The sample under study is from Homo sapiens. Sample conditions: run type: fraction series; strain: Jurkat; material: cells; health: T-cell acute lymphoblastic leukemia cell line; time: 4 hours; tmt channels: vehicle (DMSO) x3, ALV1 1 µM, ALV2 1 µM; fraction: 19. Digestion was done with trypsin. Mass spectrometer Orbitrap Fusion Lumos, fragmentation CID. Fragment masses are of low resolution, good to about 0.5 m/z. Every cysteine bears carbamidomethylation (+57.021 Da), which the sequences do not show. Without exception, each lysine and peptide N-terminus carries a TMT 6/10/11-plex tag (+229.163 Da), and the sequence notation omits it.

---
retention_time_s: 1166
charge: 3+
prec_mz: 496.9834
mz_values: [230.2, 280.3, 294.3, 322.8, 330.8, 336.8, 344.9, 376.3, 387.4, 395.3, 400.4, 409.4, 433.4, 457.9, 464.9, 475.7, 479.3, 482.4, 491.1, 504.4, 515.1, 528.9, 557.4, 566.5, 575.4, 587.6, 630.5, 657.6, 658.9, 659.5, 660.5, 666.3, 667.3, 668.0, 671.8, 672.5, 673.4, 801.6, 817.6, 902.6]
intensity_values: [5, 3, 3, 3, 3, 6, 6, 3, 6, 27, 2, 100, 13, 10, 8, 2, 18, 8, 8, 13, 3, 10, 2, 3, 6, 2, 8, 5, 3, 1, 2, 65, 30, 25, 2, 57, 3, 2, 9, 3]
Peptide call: KTEPAAGK
Est. probability: 99%
Calculated mass: 1487.9280 Da | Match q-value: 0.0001 | Taxon: Homo sapiens | Order taken from the database: none
Matched peaks: 409.4 = b3²⁺; 672.5 = y5; 433.4 = y2; 504.4 = y3; 528.9 = b6²⁺; 457.9 = b4²⁺; 817.6 = b3; 575.4 = y4; 344.9 = b2²⁺; 336.8 = y5²⁺; 673.4 = y5 13C; 294.3 = b1²⁺; 376.3 = y1; 902.6 = y7; 557.4 = b7²⁺; 801.6 = y6; 587.6 = b1